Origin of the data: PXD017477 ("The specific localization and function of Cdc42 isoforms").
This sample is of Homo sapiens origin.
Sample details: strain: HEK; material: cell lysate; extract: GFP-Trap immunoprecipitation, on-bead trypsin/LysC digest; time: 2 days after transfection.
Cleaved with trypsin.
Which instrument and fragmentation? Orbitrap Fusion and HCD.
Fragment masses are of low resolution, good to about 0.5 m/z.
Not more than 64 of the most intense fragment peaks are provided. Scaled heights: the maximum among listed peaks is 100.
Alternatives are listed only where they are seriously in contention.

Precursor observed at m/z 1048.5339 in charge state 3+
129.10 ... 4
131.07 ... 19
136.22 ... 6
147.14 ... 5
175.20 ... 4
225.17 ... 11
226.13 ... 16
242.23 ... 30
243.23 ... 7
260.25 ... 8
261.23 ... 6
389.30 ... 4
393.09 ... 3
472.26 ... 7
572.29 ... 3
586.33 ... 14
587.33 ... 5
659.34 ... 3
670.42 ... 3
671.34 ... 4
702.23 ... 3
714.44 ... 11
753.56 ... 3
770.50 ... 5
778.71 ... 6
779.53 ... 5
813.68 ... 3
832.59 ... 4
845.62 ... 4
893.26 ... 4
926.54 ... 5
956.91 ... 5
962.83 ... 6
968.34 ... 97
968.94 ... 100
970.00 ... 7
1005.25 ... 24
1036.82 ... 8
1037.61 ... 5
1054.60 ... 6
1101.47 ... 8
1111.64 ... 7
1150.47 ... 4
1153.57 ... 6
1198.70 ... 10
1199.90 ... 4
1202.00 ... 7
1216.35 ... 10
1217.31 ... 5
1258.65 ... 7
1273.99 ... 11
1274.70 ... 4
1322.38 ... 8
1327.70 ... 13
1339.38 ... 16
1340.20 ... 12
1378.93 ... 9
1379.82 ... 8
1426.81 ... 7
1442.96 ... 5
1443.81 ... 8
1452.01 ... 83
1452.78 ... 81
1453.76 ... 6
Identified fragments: y1 (147.14) | y2 (260.25) | y2 2+ (131.07) | y5 (572.29) | y6 (659.34) | y7 (845.62) | y13 2+ (778.71) | y18 2+ (1036.82) | y21 2+ (1216.35) | y22 2+ (1273.99) | y23 2+ (1339.38) | y25 2+ (1452.01) | y25 3+ (968.34) | b23 2+ (1322.38) | b24 2+ (1378.93) | y1-H2O (129.10) | b2-NH3 (225.17) | b9-H2O (1054.60) | b2 or y2-H2O (242.23) | y26-H2O 3+ or y26-NH3 3+ (1005.25)
Top candidate: IQPQMDMVEKESGDREALQLWSALQLK
ID confidence: 0.99
Mods: none | Chemical formula: C136H223N37O44S2 | Precursor error: +0.2 ppm | Intensity explained: 45% | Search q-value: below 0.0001 | Source protein: Ketosamine-3-kinase (FN3KRP, Q9HA64) | Residues: 173-199 | Species: Homo sapiens